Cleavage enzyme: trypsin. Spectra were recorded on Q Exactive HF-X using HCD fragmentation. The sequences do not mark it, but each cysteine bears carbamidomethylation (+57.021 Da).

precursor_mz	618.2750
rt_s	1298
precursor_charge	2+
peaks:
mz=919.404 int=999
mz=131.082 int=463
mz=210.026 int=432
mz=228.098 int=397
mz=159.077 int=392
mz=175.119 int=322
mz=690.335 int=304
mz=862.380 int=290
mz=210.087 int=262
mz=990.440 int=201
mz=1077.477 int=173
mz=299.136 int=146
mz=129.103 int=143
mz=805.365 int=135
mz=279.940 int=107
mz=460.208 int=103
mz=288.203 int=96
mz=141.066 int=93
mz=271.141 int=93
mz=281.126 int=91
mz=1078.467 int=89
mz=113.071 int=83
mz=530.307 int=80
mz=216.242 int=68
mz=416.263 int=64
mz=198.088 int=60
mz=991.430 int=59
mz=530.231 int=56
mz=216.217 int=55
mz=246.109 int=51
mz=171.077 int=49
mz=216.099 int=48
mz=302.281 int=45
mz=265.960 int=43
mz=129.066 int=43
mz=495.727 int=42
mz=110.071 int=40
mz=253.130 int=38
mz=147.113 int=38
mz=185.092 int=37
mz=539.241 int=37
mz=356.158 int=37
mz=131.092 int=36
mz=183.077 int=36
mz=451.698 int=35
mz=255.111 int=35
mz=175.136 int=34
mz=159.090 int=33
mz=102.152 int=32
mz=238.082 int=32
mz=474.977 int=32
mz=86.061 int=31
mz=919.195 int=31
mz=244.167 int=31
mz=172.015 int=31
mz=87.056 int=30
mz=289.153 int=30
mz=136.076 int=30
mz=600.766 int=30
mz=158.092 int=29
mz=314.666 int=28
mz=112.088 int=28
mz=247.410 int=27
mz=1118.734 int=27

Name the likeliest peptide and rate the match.
GTSAGGDCNQLR [99%]

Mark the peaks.
87.056 (imm(N)), 112.088 (imm(R-NH3)), 129.066 (int(AG)), 131.082 (a2+), 141.066 (b2-H2O+), 158.092 (y1-NH3+), 159.077 (b2+), 175.119 (y1+), 198.088 (int(SAG-H2O)), 216.099 (int(SAG)), 228.098 (b3-H2O+), 246.109 (b3+), 288.203 (y2+), 299.136 (b4-H2O+), 356.158 (b5-H2O+), 416.263 (y3+), 451.698 (y8-NH3++), 460.208 (y8++), 495.727 (y9++), 530.231 (y10-H2O++), 530.307 (y4+), 539.241 (y10++), 690.335 (y5+), 805.365 (y6+), 862.380 (y7+), 919.404 (y8+), 990.440 (y9+), 1077.477 (y10+)

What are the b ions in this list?
b2 and b3.

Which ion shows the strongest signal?
It is y8+ at m/z 919.404: the last 8 residues (GGDCNQLR), charge 1+.

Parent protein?
Mannuronan C-5-epimerase 4 (MEP4, D8LC73), residues 509 to 520.